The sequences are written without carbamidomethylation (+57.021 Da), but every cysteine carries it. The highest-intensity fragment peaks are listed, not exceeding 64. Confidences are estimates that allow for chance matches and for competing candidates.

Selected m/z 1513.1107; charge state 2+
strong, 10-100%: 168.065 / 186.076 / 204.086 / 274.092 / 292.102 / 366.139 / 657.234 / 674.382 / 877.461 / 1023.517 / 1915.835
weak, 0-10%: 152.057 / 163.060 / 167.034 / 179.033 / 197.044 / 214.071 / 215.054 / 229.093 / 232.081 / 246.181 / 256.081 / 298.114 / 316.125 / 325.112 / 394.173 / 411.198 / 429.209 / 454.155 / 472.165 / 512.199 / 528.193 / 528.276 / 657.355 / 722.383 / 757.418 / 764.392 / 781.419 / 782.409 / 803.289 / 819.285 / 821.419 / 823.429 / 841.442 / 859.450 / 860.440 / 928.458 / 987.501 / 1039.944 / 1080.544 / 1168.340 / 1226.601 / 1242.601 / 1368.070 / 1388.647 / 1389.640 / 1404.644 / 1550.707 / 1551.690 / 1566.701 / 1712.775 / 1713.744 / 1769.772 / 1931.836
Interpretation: GGN(HexNAc4Hex5Fuc1NeuAc2)LSVK
ID confidence: good, 90%
Formula: C118H197N15O75 | Precursor mass error: +0.2 ppm | Share of listed intensity explained: 79% | Backbone bonds with an ion: 3 of 6 | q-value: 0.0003 | Precursor neutral mass: 3024.207 Da | Residues whose order the peaks leave open: G1-N3, L4-S5
Annotation: 246.181 y2 +VK | 229.093 b3 +GGN | 429.209 b5 +LS | 528.276 b6 +V | 411.198 b5-H2O | 168.065 HexNAc-2H2O oxonium | 186.076 HexNAc-H2O oxonium | 204.086 HexNAc oxonium | 274.092 NeuAc-H2O oxonium | 292.102 NeuAc oxonium | 366.139 HexHexNAc oxonium | 512.199 HexHexNAcFuc oxonium | 528.193 Hex2HexNAc oxonium | 657.234 HexHexNAcNeuAc oxonium | 674.382 Y0 | 877.461 Y1 | 1023.517 Y1+Fuc | 1080.544 Y2 | 1226.601 Y2+Fuc | 1242.601 Y3 | 1404.644 Y4 | 1566.701 Y5

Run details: Proteolytic enzyme: trypsin. Fragmentation | HCD.